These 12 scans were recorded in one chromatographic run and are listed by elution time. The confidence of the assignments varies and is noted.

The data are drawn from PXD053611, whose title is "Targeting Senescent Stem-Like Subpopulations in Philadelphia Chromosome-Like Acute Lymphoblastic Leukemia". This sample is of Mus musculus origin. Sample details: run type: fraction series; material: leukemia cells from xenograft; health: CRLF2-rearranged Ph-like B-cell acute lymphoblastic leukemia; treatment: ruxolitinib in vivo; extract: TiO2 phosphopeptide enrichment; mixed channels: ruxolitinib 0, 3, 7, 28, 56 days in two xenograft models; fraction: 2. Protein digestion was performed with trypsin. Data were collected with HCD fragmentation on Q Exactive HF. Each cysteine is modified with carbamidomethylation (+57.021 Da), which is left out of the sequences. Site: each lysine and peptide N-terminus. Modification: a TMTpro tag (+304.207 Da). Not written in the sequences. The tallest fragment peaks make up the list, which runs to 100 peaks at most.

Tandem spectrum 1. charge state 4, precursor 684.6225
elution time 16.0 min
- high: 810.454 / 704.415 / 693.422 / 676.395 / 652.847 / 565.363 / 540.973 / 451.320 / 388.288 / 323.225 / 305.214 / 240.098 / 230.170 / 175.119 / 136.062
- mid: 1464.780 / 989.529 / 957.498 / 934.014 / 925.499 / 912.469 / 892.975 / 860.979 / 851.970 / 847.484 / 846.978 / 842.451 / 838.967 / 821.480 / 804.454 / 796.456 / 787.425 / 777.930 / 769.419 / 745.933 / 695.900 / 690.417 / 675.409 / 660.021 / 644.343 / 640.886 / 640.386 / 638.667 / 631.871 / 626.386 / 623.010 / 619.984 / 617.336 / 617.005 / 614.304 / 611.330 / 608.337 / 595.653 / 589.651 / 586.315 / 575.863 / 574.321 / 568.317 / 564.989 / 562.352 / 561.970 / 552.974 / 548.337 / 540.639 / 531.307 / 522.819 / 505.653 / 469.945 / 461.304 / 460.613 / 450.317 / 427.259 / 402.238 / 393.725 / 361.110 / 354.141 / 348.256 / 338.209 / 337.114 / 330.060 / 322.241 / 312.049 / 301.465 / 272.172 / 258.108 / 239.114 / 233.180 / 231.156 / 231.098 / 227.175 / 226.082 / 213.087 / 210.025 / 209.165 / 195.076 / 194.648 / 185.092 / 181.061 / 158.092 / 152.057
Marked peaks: 451.320: y1 +K | 565.363: y2 +N | 693.422: y3 +Q | 821.480: y4 +Q | 575.863: b4²⁺ | 640.386: b5²⁺ +E | 427.259: b5³⁺ | 704.415: b6²⁺ +Q | 469.945: b6³⁺ | 777.930: b7²⁺ +M(+15.99) | 842.451: b8²⁺ +E | 561.970: b8³⁺ | 892.975: b9²⁺ +T | 595.653: b9³⁺ | 957.498: b10²⁺ +E | 638.667: b10³⁺ | 548.337: y2-NH3 | 675.409: y3-H2O | 676.395: y3-NH3 | 804.454: y4-NH3 | 631.871: b5-NH3²⁺ | 695.900: b6-NH3²⁺ | 769.419: b7-NH3²⁺ | 305.214: tag ion | 640.886: b5²⁺ isotope
Rank 1: RKQEEQM(+15.99)ETEQQNK isolated at M+1 - firm, 99%
Modified residues: oxidation on M7; Share of listed intensity explained: 36%; Organism: Mus musculus

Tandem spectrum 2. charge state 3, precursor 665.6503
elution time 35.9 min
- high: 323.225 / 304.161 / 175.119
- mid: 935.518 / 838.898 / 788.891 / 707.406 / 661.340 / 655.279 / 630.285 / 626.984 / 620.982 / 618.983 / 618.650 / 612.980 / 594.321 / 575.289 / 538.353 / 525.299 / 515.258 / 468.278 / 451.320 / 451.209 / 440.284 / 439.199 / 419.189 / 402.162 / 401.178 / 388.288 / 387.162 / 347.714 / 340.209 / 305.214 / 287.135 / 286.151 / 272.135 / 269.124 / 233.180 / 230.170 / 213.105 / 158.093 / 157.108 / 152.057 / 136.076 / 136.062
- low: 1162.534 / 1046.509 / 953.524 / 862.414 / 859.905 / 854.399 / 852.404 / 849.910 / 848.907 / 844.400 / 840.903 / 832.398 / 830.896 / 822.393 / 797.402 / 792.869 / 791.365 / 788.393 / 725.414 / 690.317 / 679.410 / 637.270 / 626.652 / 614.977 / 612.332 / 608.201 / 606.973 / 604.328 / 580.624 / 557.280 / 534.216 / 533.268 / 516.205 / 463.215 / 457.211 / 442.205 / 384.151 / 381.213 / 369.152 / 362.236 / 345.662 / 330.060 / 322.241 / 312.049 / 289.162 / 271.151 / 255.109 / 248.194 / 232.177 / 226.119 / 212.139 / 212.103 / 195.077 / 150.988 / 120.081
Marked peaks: 175.119: y1 +R | 304.161: y2 +E | 419.189: y3 +D | 575.289: y4 +R | 690.317: y5 +D | 345.662: y5²⁺ | 468.278: b1 +Y | 525.299: b2 +G | 157.108: y1-H2O | 158.093: y1-NH3 | 286.151: y2-H2O | 287.135: y2-NH3 | 401.178: y3-H2O | 402.162: y3-NH3 | 557.280: y4-H2O | 594.321: b3-H3PO4 | 707.406: b4-H3PO4 | 935.518: b6-H3PO4 | 661.340: b9-H3PO4²⁺ | 440.284: a1 | 272.135: int. DR | 387.162: int. DRD | 516.205: int. DRDE | 136.076: imm(Y) | 305.214: tag ion
Rank 1: YGS(+79.97)IIDRDDRDER isolated at M+1 - firm, 99%
Modified residues: phosphorylation on S3; Share of listed intensity explained: 48%; Organism: Mus musculus

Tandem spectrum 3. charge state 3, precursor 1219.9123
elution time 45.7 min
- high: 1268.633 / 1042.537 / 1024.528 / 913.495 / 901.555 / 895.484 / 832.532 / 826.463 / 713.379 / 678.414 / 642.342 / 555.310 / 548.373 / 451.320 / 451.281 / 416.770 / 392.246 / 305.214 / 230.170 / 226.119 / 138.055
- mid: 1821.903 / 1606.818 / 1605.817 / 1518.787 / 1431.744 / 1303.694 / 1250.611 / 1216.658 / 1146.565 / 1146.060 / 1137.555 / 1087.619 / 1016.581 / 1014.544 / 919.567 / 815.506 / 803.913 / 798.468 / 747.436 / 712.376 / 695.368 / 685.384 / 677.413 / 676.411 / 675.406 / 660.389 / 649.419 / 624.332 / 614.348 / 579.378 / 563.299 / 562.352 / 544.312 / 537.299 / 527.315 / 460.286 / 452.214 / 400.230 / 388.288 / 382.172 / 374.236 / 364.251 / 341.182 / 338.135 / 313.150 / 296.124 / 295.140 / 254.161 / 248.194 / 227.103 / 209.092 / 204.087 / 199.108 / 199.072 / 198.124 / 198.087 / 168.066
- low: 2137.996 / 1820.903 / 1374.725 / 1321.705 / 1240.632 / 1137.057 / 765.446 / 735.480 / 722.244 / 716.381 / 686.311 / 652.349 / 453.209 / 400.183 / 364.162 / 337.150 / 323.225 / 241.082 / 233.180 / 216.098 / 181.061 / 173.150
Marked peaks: 451.320: y1 +K | 579.378: y2 +Q | 735.480: y3 +R | 832.532: y4 +P | 416.770: y4²⁺ | 392.246: b1 +S | 555.310: b2 +Y | 642.342: b3 +S | 713.379: b4 +A | 826.463: b5 +L | 913.495: b6 +S | 1042.537: b7 +E | 1268.633: b9 +PE | 562.352: y2-NH3 | 815.506: y4-NH3 | 901.555: y5-H3PO4 | 451.281: y5-H3PO4²⁺ | 1016.581: y6-H3PO4 | 1087.619: y7-H3PO4 | 544.312: y7-H3PO4²⁺ | 1216.658: y8-H3PO4 | 1303.694: y9-H3PO4 | 652.349: y9-H3PO4²⁺ | 1374.725: y10-H3PO4 | 1431.744: y11-H3PO4 | 716.381: y11-H3PO4²⁺ | 1518.787: y12-H3PO4 | 1605.817: y13-H3PO4 | 1820.903: y15-H3PO4 | 1146.060: y20-H3PO4²⁺ | 537.299: b2-H2O | 624.332: b3-H2O | 695.368: b4-H2O | 895.484: b6-H2O | 1024.528: b7-H2O | 1250.611: b9-H2O | 364.251: a1 | 527.315: a2 | 614.348: a3 | 685.384: a4 | 798.468: a5 | 1014.544: a7 | 1240.632: a9 | 198.087: int. QS-H2O | 198.124: int. PQ-CO | 199.108: int. EP-CO | 209.092: int. EP-H2O | 216.098: int. QS | 226.119: int. PQ | 227.103: int. EP | 254.161: int. PR | 295.140: int. PQS-H2O | 313.150: int. PQS | 400.183: int. PQSS | 452.214: int. PEPQ | 305.214: tag ion | 1146.565: y20-H3PO4²⁺ isotope | 1606.818: y13-H3PO4 isotope | 1821.903: y15-H3PO4 isotope
Rank 1: SYSALSEPEPQSSASQSSGASEADS(+79.97)PRQK isolated at M+1 - firm, 99%
Modified residues: phosphorylation on S25; Share of listed intensity explained: 77%; Organism: Mus musculus

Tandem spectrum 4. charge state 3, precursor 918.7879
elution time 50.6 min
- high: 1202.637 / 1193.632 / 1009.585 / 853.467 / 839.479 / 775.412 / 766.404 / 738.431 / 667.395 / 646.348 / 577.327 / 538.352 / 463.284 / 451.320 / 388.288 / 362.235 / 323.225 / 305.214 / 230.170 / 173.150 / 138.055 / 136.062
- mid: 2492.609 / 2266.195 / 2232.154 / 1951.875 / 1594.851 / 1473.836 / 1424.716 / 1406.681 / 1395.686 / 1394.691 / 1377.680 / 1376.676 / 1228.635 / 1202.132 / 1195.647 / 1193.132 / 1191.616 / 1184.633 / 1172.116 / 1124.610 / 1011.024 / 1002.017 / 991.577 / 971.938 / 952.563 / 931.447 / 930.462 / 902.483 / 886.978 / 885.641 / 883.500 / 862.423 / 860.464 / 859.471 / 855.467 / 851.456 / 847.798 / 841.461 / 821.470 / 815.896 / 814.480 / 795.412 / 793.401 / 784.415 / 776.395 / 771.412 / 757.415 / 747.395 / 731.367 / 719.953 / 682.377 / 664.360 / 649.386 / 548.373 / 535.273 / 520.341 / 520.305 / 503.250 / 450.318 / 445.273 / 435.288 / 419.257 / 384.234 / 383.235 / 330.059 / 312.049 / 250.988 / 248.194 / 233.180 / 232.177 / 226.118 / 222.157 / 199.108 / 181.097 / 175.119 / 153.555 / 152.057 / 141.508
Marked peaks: 451.320: y1 +K | 538.352: y2 +S | 667.395: y3 +E | 738.431: y4 +A | 839.479: y5 +T | 952.563: y6 +L | 1009.585: y7 +G | 1124.610: y8 +N(+0.98) | 1195.647: y9 +A | 814.480: y10²⁺ +K | 362.235: b1 +G | 463.284: b2 +T | 520.305: b3 +G | 577.327: b4 +G | 664.360: b5 +S | 793.401: b6 +E | 520.341: y2-H2O | 649.386: y3-H2O | 821.470: y5-H2O | 991.577: y7-H2O | 445.273: b2-H2O | 646.348: b5-H2O | 862.423: b7-H3PO4 | 731.367: b9-H3PO4²⁺ | 435.288: a2 | 1377.680: p²⁺ | 305.214: tag ion
Rank 1: GTGGSES(+79.97)S(+79.97)KAN(+0.98)GLTAESK - good, 90%
Modified residues: phosphorylation on S7, phosphorylation on S8 and deamidation on N11; Mass error: +2.7 ppm; Share of listed intensity explained: 42%

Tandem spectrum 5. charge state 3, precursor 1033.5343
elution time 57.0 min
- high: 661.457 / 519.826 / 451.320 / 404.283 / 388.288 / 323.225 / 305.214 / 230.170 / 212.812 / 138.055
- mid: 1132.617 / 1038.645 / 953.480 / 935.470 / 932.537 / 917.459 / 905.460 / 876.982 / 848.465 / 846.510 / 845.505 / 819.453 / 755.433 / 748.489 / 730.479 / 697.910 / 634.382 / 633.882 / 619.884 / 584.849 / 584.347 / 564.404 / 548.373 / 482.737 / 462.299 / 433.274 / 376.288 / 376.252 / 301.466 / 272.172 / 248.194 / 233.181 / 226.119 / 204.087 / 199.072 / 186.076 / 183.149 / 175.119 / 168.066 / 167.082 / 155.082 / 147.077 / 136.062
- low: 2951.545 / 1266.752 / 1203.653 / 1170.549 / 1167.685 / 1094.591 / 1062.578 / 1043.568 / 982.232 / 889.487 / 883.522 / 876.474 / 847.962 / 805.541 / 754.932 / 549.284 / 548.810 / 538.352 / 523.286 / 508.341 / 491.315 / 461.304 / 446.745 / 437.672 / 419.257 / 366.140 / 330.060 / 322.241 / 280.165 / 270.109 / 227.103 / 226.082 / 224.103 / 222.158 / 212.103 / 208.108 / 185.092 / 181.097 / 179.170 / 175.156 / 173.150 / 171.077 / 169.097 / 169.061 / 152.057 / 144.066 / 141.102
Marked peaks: 451.320: y1 +K | 564.404: y2 +L | 661.457: y3 +P | 404.283: b1 +V | 491.315: b2 +S | 1038.645: b4 +KD | 519.826: b4²⁺ | 1167.685: b5 +E | 584.347: b5²⁺ | 1266.752: b6 +V | 633.882: b6²⁺ | 697.910: b7²⁺ +Q | 754.932: b8²⁺ +N | 819.453: b9²⁺ +E | 847.962: b10²⁺ +G | 730.479: y4-H3PO4 | 845.505: y5-H3PO4 | 932.537: y6-H3PO4 | 1132.617: y8-H3PO4 | 1203.653: y9-H3PO4 | 889.487: b11-H2O²⁺ | 376.288: a1 | 305.214: tag ion | 584.849: b5²⁺ isotope | 634.382: b6²⁺ isotope | 755.433: b8²⁺ isotope | 846.510: y5-H3PO4 isotope | 848.465: b10²⁺ isotope
Rank 1: VSKDEVQNEGTAAESDS(+79.97)PLK isolated at M+2 - tentative, 60%; else VSKDEVQNEGTAAES(+79.97)DSPLK isolated at M+2 - speculative, 35%
The doubt is over which residue is modified.
Organism: Mus musculus

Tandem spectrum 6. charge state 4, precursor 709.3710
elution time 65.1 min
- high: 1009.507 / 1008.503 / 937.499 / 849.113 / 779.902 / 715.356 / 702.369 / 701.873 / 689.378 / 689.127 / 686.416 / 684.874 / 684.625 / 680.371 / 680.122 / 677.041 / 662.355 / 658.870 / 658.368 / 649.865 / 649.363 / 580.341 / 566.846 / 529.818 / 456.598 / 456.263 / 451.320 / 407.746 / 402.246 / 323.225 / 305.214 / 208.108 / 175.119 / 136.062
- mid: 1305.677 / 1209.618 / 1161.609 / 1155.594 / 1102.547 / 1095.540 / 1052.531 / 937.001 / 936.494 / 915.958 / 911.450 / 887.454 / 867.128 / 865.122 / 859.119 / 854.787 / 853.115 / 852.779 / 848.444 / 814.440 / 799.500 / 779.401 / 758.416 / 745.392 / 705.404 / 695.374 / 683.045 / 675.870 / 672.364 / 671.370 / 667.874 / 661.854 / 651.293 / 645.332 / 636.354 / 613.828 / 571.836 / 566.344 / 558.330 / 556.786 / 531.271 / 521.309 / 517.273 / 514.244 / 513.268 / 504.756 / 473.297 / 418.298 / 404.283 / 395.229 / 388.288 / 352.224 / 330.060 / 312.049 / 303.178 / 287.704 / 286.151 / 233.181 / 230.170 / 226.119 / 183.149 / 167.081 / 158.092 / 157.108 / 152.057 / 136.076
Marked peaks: 175.119: y1 +R | 303.178: y2 +Q | 531.271: y4 +PM | 715.356: y6 +PS | 513.268: y9²⁺ +PGR | 556.786: y10²⁺ +S | 661.854: y12²⁺ +PL | 418.298: b1 +L | 287.704: b2²⁺ +R | 352.224: b3²⁺ +E | 529.818: b7²⁺ | 580.341: b8²⁺ +T | 157.108: y1-H2O | 158.092: y1-NH3 | 286.151: y2-NH3 | 514.244: y4-NH3 | 911.450: y8-NH3 | 1008.503: y9-NH3 | 504.756: y9-NH3²⁺ | 1095.540: y10-NH3 | 1305.677: y12-NH3 | 701.873: y13-NH3²⁺ | 686.416: b3-NH3 | 799.500: b4-NH3 | 521.309: b7-NH3²⁺ | 658.368: b10-H3PO4²⁺ | 395.229: int. PPLS | 305.214: tag ion | 658.870: b10-H3PO4²⁺ isotope | 662.355: y12²⁺ isotope | 702.369: y13-NH3²⁺ isotope | 1009.507: y9-NH3 isotope
Rank 1: LRELAGNTSS(+79.97)PPLSPGRPSPMQR isolated at M+2 - fair, 70%; else LRELAGNTS(+79.97)SPPLSPGRPSPMQR isolated at M+2 - speculative, 25%
The doubt is over which residue is modified.
Organism: Mus musculus

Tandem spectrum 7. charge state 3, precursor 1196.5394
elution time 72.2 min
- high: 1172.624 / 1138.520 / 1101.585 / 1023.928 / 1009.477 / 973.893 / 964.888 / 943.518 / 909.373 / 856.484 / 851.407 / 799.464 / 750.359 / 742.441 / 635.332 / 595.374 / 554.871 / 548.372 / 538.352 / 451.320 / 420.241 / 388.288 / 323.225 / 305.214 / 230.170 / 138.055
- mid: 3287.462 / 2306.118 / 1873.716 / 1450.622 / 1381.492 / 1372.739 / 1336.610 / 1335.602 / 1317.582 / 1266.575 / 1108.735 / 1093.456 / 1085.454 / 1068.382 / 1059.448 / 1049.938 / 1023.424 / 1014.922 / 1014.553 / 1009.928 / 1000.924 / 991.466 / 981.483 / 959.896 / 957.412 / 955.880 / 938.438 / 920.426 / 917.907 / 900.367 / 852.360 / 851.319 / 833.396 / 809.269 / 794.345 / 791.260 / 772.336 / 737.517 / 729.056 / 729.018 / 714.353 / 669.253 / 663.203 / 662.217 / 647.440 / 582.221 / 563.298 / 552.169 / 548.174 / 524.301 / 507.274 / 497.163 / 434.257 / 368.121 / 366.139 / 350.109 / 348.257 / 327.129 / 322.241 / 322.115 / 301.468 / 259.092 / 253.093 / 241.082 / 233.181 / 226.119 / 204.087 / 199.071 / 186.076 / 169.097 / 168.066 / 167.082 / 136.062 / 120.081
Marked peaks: 451.320: y1 +K | 538.352: y2 +S | 595.374: y3 +G | 742.441: y4 +F | 799.464: y5 +G | 856.484: y6 +G | 943.518: y7 +S | 1014.553: y8 +A | 1101.585: y9 +S | 1172.624: y10 +A | 1372.739: y12 +SL | 420.241: b1 +D | 507.274: b2 +S | 635.332: b3 +Q | 750.359: b4 +D | 851.407: b5 +T | 938.438: b6 +S | 1009.477: b7 +A | 1138.520: b8 +E | 1266.575: b9 +Q | 833.396: b5-H2O | 920.426: b6-H2O | 991.466: b7-H2O | 1335.602: b10-H3PO4 | 1450.622: b11-H3PO4 | 794.345: b12-H3PO4²⁺ | 909.373: b14-H3PO4²⁺ | 973.893: b15-H3PO4²⁺ | 1023.424: b16-H3PO4²⁺ | 981.483: a7 | 253.093: int. DH | 368.121: int. DHD | 497.163: int. HDDE | 120.081: imm(F) | 305.214: tag ion | 1023.928: b16-H3PO4²⁺ isotope | 1336.610: b10-H3PO4 isotope
Rank 1: DSQDTSAEQS(+79.97)DHDDEVASLASASGGFGSK isolated at M+1 - firm, 99%
Modified residues: phosphorylation on S10; Share of listed intensity explained: 58%; Organism: Mus musculus

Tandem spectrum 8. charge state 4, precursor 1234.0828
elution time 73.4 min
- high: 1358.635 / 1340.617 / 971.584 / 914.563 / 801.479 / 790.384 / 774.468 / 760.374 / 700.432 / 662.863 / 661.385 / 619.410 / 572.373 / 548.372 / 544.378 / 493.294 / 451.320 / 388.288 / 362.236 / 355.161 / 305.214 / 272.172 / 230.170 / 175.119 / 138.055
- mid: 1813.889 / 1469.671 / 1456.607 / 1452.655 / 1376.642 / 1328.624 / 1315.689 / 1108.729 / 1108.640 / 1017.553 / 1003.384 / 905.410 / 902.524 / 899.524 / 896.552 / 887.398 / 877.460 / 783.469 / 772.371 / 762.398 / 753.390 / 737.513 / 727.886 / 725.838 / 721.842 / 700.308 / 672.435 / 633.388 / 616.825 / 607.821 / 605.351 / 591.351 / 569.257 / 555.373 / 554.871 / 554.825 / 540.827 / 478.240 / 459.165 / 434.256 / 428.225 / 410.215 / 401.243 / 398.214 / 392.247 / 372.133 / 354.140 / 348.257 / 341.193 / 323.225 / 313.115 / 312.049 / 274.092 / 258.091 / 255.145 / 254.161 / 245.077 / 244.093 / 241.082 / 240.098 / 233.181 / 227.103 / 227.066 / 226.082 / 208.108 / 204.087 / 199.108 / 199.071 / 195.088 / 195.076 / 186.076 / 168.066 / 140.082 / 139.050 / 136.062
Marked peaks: 175.119: y1 +R | 272.172: y2 +P | 1003.384: y8 | 1456.607: y12 | 362.236: b1 +G | 572.373: b3 +PI | 700.432: b4 +Q | 801.479: b5 +T | 914.563: b6 +L | 971.584: b7 +G | 1108.640: b8 +H | 554.825: b8²⁺ | 605.351: b9²⁺ +T | 662.863: b10²⁺ +D | 1813.889: b15 | 254.161: y2-H2O | 255.145: y2-NH3 | 341.193: y3-H3PO4 | 428.225: y4-H3PO4 | 790.384: y7-H3PO4 | 905.410: y8-H3PO4 | 1358.635: y12-H3PO4 | 783.469: b5-H2O | 896.552: b6-H2O | 544.378: a3 | 672.435: a4 | 354.140: int. HTD | 355.161: int. QPE | 372.133: int. PCN | 459.165: int. PCNS | 569.257: int. PEQVD | 700.308: int. PCNSLQ | 305.214: tag ion
Rank 1: GPIQTLGHTDESASDKGPTQM(+15.99)PCNSLQPEQVDSFQSS(+79.97)PR isolated at M+2 - good, 85%; else something unlisted - speculative, 15%
Modified residues: oxidation on M21 and phosphorylation on S37; Share of listed intensity explained: 44%; Organism: Mus musculus

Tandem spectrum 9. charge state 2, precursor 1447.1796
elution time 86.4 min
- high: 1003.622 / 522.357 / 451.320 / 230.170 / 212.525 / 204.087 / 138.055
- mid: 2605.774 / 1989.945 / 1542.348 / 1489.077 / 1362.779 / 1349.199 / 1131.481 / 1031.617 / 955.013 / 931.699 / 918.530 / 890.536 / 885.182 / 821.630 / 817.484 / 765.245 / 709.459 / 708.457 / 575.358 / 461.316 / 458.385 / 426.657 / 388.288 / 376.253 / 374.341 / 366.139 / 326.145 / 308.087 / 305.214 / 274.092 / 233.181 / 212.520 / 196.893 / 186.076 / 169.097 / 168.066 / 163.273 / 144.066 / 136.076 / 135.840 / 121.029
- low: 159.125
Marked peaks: 451.320: y1 +K | 522.357: y2 +A | 708.457: y4 +SV | 461.316: b1 +R | 575.358: b2 +N | 817.484: b4 +LE | 918.530: b5 +T | 1031.617: b6 +L | 1362.779: b9 +PSF | 890.536: a5 | 1003.622: a6 | 305.214: tag ion | 709.459: y4 isotope
Rank 1: RNLETLPSFS(+79.97)S(+79.97)DEEDSVAK isolated at M+1 - fair, 65%; else RNLETLPS(+79.97)FSS(+79.97)DEEDSVAK isolated at M+1 - speculative, 15%; else RNLETLPS(+79.97)FS(+79.97)SDEEDSVAK isolated at M+1 - speculative, 10%
The doubt is over which residue is modified.
Organism: Mus musculus

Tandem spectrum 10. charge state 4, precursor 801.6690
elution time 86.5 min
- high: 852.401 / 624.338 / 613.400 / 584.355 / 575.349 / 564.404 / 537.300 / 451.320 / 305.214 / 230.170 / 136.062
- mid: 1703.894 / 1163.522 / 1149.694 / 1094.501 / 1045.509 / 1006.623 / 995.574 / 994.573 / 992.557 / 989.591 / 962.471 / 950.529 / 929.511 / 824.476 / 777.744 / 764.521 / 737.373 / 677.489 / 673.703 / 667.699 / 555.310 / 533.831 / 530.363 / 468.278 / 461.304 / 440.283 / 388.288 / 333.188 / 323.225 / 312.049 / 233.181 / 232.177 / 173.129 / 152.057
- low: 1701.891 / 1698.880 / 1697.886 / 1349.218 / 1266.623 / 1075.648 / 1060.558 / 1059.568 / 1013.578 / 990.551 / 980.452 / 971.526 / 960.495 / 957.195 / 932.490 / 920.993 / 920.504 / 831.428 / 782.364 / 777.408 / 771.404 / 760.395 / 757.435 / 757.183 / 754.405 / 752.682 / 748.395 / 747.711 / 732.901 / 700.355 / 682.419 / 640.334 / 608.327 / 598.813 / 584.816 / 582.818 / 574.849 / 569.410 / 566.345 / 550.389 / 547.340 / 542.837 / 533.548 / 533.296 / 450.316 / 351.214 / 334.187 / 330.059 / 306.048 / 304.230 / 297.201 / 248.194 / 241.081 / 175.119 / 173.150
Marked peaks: 451.320: y1 +K | 564.404: y2 +L | 677.489: y3 +L | 764.521: y4 +S | 1006.623: y6 +QN | 754.405: y10²⁺ | 555.310: y11³⁺ +R | 929.511: y13²⁺ +PP | 468.278: b1 +Y | 582.818: b4²⁺ +S(+79.97)PK | 989.591: y6-NH3 | 920.504: y13-H2O²⁺ | 920.993: y13-NH3²⁺ | 537.300: b2-H3PO4 | 533.831: b4-H3PO4²⁺ | 624.338: b5-H3PO4²⁺ | 440.283: a1 | 351.214: int. PPR | 530.363: int. PK | 608.327: int. PPRWA | 737.373: int. PPRWAE | 305.214: tag ion
Rank 1: YS(+79.97)PKT(+79.97)PPRWAEDQNSLLK isolated at M+1 - firm, 99%
Modified residues: phosphorylation on S2 and phosphorylation on T5; Share of listed intensity explained: 46%; Organism: Mus musculus

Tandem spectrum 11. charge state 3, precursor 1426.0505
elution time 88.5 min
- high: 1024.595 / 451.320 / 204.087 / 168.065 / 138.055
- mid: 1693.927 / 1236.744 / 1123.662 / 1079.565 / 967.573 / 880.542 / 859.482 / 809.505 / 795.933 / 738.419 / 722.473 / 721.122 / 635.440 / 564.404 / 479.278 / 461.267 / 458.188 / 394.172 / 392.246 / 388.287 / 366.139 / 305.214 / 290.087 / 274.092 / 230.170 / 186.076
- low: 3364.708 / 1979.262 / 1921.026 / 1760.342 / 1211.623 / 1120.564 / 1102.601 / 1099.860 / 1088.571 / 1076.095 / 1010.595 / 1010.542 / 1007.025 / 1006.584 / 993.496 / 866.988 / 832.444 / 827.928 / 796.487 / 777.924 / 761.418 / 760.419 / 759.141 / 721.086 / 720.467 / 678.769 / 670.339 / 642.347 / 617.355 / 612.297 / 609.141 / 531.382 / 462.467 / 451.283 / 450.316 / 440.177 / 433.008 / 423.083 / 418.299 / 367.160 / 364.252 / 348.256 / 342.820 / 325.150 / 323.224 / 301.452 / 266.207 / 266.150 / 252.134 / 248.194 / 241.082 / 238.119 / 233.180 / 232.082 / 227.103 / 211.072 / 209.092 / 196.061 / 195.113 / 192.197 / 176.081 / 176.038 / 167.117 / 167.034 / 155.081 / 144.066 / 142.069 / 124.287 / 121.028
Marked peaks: 451.320: y1 +K | 564.404: y2 +L | 635.440: y3 +A | 722.473: y4 +S | 809.505: y5 +S | 880.542: y6 +A | 967.573: y7 +S | 1024.595: y8 +G | 1123.662: y9 +V | 1236.744: y10 +L | 1693.927: y15 | 392.246: b1 +S | 479.278: b2 +S | 1006.584: y8-H2O | 761.418: y13-H2O²⁺ | 461.267: b2-H2O | 760.419: b5-CH4SO | 859.482: b6-CH4SO | 827.928: b10-H3PO4²⁺ | 1007.025: b14-H3PO4²⁺ | 364.252: a1 | 451.283: a2 | 458.188: int. PGTSD | 305.214: tag ion
Rank 1: SSPM(+15.99)TVKS(+79.97)DDGLSTASSPEPGTSDLVGSASSALK isolated at M+1 - speculative, 30%; else SSPM(+15.99)T(+79.97)VKSDDGLSTASSPEPGTSDLVGSASSALK isolated at M+1 - speculative, 25%; else SSPM(+15.99)TVKSDDGLS(+79.97)TASSPEPGTSDLVGSASSALK isolated at M+1 - speculative, 10%; else SSPM(+15.99)TVKSDDGLST(+79.97)ASSPEPGTSDLVGSASSALK isolated at M+1 - speculative, 5%; else something unlisted - speculative, 30%
The doubt is over which residue is modified.

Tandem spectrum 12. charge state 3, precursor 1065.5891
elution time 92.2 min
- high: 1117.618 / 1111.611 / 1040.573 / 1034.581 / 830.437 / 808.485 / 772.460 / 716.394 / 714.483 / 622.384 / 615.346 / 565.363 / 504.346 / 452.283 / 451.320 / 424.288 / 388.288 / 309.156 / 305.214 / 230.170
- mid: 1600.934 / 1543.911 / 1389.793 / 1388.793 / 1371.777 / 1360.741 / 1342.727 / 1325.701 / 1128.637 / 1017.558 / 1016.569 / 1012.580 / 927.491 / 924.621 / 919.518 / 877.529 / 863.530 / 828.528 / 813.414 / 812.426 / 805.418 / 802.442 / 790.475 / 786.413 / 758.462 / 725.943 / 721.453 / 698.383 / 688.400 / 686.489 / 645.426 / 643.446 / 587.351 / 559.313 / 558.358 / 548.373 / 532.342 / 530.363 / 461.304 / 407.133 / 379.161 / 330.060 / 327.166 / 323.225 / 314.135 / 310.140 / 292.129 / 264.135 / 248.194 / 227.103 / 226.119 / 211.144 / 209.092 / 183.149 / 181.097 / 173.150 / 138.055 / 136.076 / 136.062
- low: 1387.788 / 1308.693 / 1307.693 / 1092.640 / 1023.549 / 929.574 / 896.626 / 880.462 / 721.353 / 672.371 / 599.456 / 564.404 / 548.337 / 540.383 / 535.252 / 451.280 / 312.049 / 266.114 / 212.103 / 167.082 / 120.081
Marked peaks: 451.320: y1 +K | 565.363: y2 +N | 622.384: y3 +G | 721.453: y4 +V | 808.485: y5 +S | 1034.581: y7 +PE | 452.283: b1 +F | 615.346: b2 +Y | 716.394: b3 +T | 830.437: b4 +N | 927.491: b5 +P | 1040.573: b6 +I | 1111.611: b7 +A | 1543.911: b8 +K | 772.460: b8²⁺ | 877.529: b10²⁺ +PI | 548.337: y2-NH3 | 790.475: y5-H2O | 919.518: y6-H2O | 1016.569: y7-H2O | 1017.558: y7-NH3 | 1117.618: y8-H3PO4 | 559.313: y8-H3PO4²⁺ | 1342.727: y10-H3PO4 | 698.383: b3-H2O | 812.426: b4-H2O | 813.414: b4-NH3 | 1023.549: b6-NH3 | 424.288: a1 | 587.351: a2 | 688.400: a3 | 802.442: a4 | 1012.580: a6 | 183.149: int. PI-CO | 209.092: int. PE-H2O | 211.144: int. PI | 212.103: int. NP | 226.119: int. PQ | 227.103: int. PE | 314.135: int. PES | 379.161: int. YTN | 407.133: int. PQT(+79.97) | 504.346: int. AK | 530.363: int. KP | 643.446: int. KPI | 714.483: int. PIAK | 924.621: int. PIAKPI | 120.081: imm(F) | 136.076: imm(Y) | 305.214: tag ion
Rank 1: FYTNPIAKPIPQT(+79.97)PESVGNK isolated at M+1 - firm, 99%
Modified residues: phosphorylation on T13; Share of listed intensity explained: 70%; Organism: Mus musculus